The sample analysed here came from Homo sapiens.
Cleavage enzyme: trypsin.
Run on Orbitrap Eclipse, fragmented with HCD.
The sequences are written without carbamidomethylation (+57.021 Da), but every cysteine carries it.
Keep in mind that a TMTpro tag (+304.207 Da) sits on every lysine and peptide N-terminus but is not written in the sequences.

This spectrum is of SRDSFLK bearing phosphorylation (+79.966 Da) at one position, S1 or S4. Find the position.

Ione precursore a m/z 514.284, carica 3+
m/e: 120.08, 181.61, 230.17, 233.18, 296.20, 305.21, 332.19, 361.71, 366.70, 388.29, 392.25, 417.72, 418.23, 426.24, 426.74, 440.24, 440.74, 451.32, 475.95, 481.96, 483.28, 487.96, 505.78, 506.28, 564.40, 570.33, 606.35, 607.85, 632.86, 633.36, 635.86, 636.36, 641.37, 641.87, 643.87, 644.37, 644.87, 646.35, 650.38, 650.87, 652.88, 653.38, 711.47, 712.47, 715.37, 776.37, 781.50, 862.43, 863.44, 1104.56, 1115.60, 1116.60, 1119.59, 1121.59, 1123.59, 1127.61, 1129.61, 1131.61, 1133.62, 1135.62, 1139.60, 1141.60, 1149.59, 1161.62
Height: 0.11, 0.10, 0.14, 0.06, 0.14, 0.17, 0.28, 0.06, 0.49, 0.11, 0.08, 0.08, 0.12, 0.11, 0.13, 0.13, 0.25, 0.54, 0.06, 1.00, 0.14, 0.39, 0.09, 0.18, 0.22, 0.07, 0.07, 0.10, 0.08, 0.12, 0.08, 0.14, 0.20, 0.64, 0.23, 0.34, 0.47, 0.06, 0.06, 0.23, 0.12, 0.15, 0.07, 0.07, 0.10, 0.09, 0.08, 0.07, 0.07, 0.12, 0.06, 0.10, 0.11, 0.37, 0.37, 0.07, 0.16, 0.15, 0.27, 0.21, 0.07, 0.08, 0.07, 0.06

b3++ at 332.19, b1 at 392.25 and y6 at 1149.59 will fit S4 but will not fit S1. The modification is on S4: SRDS[Phospho]FLK.

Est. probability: 99%
Fragment matches: F immonium = 120.08, intact tag = 305.21, b3++ = 332.19, b4-H3PO4++ = 366.70, b1 = 392.25, b5-H3PO4++ = 440.24, y1 = 451.32, y2 = 564.40, b3-NH3 = 646.35, y3 = 711.47, y6 = 1149.59